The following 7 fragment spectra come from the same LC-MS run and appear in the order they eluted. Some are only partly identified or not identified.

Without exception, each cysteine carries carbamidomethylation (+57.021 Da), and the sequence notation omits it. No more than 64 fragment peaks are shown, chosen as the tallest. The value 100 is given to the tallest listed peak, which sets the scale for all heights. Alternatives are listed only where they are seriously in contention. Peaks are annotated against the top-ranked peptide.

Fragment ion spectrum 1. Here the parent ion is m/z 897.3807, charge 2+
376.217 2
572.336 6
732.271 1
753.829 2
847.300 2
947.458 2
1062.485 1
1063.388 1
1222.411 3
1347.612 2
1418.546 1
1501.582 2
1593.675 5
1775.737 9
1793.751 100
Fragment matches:
y3	376.217
y5	572.336
y8	947.458
y9	1062.485
y12²⁺	753.829
y13	1593.675
b6	732.271
b7	847.300
b10	1222.411
b12	1418.546
b13-H2O	1501.582
parent	1793.751
Top hit: AESCFHDSQCPVTQK [90%]

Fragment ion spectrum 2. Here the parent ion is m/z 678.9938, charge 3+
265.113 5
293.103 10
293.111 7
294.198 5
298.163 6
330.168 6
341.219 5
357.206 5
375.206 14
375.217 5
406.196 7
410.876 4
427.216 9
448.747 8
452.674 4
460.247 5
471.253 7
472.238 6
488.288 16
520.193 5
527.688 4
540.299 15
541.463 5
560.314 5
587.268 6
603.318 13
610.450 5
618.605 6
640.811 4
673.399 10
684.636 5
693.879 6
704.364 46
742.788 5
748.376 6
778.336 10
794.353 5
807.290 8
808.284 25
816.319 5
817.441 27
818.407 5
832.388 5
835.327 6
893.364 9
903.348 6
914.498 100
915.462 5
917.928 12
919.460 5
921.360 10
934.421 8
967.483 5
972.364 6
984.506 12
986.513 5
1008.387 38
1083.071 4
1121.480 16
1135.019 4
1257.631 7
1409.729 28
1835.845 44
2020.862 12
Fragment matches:
y3	375.206
y4	488.288
y5	603.318
y6	704.364
y7	817.441
y8	914.498
y16²⁺	917.928
b8	893.364
b9	1008.387
b10	1121.480
y8-H2O²⁺	448.747
internal PITD	427.216
internal DKDL	472.238
internal PITDL	540.299
Top hit: SISSCDDKDLPITDLPMK [90%]; or SISSCDKDDLPITDLPMK [5%]

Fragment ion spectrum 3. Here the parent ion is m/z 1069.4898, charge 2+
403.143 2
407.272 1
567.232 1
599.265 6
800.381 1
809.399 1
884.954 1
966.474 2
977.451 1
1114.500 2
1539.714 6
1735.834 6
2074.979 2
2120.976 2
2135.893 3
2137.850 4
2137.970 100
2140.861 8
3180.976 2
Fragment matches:
y9	966.474
y14	1539.714
y16	1735.834
b4	403.143
b6	599.265
b8	809.399
parent	2137.970
Top hit: GEESPVPLSEM[Oxidation]PASCGFSLK [60%]

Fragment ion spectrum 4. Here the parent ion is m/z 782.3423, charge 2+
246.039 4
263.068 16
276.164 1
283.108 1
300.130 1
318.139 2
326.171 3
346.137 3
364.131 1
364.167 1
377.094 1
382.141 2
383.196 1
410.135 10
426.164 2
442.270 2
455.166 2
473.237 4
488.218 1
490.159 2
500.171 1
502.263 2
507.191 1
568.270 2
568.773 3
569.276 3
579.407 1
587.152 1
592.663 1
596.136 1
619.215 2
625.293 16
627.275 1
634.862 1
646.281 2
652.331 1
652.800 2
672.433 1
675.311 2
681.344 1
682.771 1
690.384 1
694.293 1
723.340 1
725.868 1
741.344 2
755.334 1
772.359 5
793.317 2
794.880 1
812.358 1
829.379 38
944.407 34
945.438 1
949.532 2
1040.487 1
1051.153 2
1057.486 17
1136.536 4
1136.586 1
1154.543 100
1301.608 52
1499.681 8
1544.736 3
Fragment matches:
y2	276.164
y4	568.270
y5	625.293
y6	772.359
y7	829.379
y8	944.407
y9	1057.486
y10	1154.543
y11	1301.608
b2	263.068
b3	410.135
b4	507.191
y6-NH3	755.334
y7-NH3	812.358
y10-H2O	1136.536
y10-H2O²⁺	568.773
b3-CH4SO	346.137
a3	382.141
internal PLD	326.171
internal FPLD	473.237
y10-H2O²⁺ 13C	569.276
Top hit: DM[Oxidation]FPLDGFGYETR [99%]

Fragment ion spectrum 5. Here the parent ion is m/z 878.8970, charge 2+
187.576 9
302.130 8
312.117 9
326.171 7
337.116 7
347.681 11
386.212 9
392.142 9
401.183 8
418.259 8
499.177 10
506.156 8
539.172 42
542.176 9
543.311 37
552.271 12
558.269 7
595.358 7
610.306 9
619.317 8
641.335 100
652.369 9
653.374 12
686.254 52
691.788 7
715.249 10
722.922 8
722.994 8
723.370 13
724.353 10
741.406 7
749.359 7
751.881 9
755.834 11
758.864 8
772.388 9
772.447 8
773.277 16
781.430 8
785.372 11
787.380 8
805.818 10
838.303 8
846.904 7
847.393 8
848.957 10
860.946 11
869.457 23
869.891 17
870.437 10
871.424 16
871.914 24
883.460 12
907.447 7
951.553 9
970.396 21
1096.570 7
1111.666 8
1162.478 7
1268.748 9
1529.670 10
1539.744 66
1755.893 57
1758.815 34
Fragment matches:
y6	641.335
y8	883.460
b2	337.116
b4	539.172
b5	686.254
b6	773.277
parent-H2O²⁺	869.891
Top hit: [Acetyl]-M[Oxidation]FSDFSTLEPSGPQR [90%]

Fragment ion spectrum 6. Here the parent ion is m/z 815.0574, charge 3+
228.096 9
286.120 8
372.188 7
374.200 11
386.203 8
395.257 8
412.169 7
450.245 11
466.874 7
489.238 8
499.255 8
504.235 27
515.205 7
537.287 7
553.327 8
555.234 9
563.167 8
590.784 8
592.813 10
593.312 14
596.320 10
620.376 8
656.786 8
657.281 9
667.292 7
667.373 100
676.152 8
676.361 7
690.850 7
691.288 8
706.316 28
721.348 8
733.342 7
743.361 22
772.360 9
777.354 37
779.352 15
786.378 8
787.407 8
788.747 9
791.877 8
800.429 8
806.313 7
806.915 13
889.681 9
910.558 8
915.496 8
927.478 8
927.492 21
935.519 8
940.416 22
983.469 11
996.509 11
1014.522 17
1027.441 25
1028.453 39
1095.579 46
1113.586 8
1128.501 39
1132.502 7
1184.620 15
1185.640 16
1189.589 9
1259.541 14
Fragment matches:
y4	504.235
y6	706.316
y7	777.354
y8	940.416
y9	1027.441
y10	1128.501
y11	1259.541
b5	553.327
b6	667.373
b9	1014.522
b10	1113.586
b11	1184.620
y3-H2O	372.188
y12-H2O²⁺	656.786
y12-NH3²⁺	657.281
b9-H2O	996.509
b10-H2O	1095.579
internal NP[Oxidation]	228.096
Top hit: LPQLTNP[Oxidation]YAVAMTSYAMANENK [95%]

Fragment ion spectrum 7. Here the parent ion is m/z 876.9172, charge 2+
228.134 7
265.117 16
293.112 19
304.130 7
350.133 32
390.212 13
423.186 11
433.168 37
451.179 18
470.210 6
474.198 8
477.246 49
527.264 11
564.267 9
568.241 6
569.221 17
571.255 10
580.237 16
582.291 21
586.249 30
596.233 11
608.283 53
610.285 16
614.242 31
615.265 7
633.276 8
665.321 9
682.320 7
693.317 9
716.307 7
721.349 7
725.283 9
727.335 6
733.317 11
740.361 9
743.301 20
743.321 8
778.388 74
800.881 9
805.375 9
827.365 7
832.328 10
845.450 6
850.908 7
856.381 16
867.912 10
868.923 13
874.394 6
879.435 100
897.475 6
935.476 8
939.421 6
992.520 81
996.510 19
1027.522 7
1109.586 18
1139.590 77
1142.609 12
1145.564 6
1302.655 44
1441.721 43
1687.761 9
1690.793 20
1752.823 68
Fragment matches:
y3	390.212
y4	477.246
y5	608.283
y7	778.388
y8	879.435
y9	992.520
y10	1139.590
y11	1302.655
b2	293.112
b3	350.133
b4	451.179
b5	614.242
b7	874.394
b4-H2O	433.168
b5-H2O	596.233
b6-H2O	743.301
b7-H2O	856.381
a2	265.117
a4	423.186
a5	586.249
parent-H2O²⁺	867.912
parent	1752.823
Top hit: YEGTYFLTGIMSWGK [99%]

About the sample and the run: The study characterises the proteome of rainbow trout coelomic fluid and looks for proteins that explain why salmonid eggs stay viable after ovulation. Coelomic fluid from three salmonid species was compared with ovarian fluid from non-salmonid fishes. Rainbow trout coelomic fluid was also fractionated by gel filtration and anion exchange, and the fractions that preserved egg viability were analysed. Protease for the digest: trypsin. Data were collected on timsTOF Pro.